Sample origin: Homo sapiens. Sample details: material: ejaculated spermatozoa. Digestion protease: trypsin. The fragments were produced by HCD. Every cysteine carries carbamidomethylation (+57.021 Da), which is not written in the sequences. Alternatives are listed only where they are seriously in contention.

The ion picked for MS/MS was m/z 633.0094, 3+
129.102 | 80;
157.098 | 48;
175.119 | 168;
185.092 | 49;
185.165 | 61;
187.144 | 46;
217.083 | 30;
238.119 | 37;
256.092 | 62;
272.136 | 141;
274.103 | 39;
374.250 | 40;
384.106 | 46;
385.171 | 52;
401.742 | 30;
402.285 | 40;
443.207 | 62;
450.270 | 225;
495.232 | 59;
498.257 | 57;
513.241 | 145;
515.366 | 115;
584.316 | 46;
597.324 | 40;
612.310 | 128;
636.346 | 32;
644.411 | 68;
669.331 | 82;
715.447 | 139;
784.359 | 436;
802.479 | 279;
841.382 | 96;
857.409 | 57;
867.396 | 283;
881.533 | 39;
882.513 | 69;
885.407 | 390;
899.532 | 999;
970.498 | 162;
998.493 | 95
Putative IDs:
1) RDPGSVGDTIPSAELVKR 99%
PTMs: none | Elemental formula: C80H137N25O28 | Calculated monoisotopic mass: 1896.0065 Da | Share of listed intensity explained: 92% | Taxon: Homo sapiens | Precursor neutral mass: 1896.006 Da | Order not shown by the fragments: R1-D2, P3-S5, V16-K17
Explained peaks:
129.102 | 80 VG-CO internal;
157.098 | 48 VG internal;
175.119 | 168 y(1)+;
185.092 | 49 PS internal;
185.165 | 61 unknown;
187.144 | 46 unknown;
217.083 | 30 DT internal;
238.119 | 37 unknown;
256.092 | 62 GDT-H2O internal;
272.136 | 141 b(2)+;
274.103 | 39 GDT internal;
374.250 | 40 unknown;
384.106 | 46 unknown;
385.171 | 52 PSAE internal;
401.742 | 30 y(7)++;
402.285 | 40 y(3)+;
443.207 | 62 b(9)++;
450.270 | 225 y(8)++;
495.232 | 59 b(5)-H2O+;
498.257 | 57 PSAEL internal;
513.241 | 145 b(5)+;
515.366 | 115 y(4)+;
584.316 | 46 a(6)+;
597.324 | 40 PSAELV internal;
612.310 | 128 b(6)+;
636.346 | 32 unknown;
644.411 | 68 y(5)+;
669.331 | 82 b(7)+;
715.447 | 139 y(6)+;
784.359 | 436 b(8)+;
802.479 | 279 y(7)+;
841.382 | 96 unknown;
857.409 | 57 a(9)+;
867.396 | 283 b(9)-H2O+;
881.533 | 39 unknown;
882.513 | 69 y(8)-NH3+;
885.407 | 390 b(9)+;
899.532 | 999 y(8)+;
970.498 | 162 a(10)+;
998.493 | 95 b(10)+